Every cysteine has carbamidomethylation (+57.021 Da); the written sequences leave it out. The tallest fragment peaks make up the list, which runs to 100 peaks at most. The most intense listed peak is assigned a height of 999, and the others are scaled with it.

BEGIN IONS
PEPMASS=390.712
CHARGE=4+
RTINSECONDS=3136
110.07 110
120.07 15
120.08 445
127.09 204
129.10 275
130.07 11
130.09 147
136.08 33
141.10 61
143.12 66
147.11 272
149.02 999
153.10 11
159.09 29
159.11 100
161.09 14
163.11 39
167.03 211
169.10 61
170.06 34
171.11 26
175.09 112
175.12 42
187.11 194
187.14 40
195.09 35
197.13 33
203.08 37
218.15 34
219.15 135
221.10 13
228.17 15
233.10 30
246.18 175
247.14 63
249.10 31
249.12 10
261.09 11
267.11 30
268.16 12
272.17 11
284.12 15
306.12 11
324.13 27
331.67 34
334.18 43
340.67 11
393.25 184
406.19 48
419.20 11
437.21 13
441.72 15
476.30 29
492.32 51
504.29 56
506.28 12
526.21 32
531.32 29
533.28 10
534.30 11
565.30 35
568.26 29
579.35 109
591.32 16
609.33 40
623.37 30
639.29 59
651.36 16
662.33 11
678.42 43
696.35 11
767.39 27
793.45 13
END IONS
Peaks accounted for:
| m/z | ion |
|---|---|
| 120.08 | F immonium |
| 129.10 | y1-18 |
| 147.11 | y1 |
| 393.25 | y3 |
| 246.18 | y2 |
| 130.09 | y1-17 |
| 175.09 | a2 |
| 110.07 | H immonium |
| 579.35 | y5 |
| 639.29 | b6 |
| 492.32 | y4 |
| 678.42 | y6 |
| 334.18 | int. SVF |
| 203.08 | b2 |
| 197.13 | y3^2 |
| 526.21 | b5 |
| 324.13 | int. EHG |
| 767.39 | b7 |
| 228.17 | y2-18 |
| 441.72 | b8^2 |
| 437.21 | int. EHGL |
| 793.45 | y7 |
| 306.12 | int. EHG-18 |
Assignment: AMEHGLKN(deam)VSVFVK - very strong
Intensity explained: 42%; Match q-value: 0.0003; Protein: Small ribosomal subunit protein uS11 (rpsK, Q1D750); Position in protein: 91-104; Protein's organism: Myxococcus xanthus; Order not shown by the fragments: A1-M2, E3-G5

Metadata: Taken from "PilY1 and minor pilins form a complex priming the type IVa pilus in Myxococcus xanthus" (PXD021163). The biological source of the sample is Myxococcus xanthus DK 1622. Experimental condition: strain: DK1622 derivative. The proteins underwent trypsin digestion. Data were collected on Q Exactive.